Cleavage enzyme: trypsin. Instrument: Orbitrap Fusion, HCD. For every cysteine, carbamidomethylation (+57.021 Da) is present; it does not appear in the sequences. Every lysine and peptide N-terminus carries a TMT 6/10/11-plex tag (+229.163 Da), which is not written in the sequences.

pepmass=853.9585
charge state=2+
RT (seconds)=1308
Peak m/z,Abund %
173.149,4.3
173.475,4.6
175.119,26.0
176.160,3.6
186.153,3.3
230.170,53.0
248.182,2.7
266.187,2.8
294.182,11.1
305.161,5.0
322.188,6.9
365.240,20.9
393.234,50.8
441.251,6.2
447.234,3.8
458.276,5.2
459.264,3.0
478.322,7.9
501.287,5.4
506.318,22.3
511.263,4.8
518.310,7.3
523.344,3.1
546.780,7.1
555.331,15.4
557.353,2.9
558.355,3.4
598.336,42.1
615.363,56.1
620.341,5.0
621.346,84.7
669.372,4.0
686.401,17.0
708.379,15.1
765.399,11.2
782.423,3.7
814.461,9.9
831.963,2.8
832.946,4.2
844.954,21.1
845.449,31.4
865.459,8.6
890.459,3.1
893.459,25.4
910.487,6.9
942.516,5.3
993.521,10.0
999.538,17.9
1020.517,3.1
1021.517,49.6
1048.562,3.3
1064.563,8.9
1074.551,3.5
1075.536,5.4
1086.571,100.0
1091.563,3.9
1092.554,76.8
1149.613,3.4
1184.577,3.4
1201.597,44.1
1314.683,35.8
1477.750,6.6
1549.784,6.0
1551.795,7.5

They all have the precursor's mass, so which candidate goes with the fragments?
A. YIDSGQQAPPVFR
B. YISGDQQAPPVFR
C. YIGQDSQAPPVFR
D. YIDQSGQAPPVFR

Result: A, YIDSGQQAPPVFR. Matching the b and y ions to the spectrum gives 19 for A, 15 for B, 13 for C and 15 for D.

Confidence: confident
Assigned peaks: 175.119 y1; 230.170 intact tag; 294.182 internal-PPV; 305.161 y2-NH3; 322.188 y2; 365.240 a1; 393.234 b1; 441.251 internal-PPVF; 478.322 a2; 501.287 y4-NH3; 506.318 b2; 518.310 y4; 598.336 y5-NH3; 615.363 y5; 621.346 b3; 669.372 y6-NH3; 686.401 y6; 708.379 b4; 765.399 b5; 814.461 y7; 844.954 parent-H2O^2+; 845.449 parent-NH3^2+; 865.459 a6; 893.459 b6; 942.516 y8; 993.521 a7; 999.538 y9; 1021.517 b7; 1064.563 a8; 1074.551 b8-H2O; 1075.536 b8-NH3; 1086.571 y10; 1092.554 b8; 1184.577 y11-NH3; 1201.597 y11; 1314.683 y12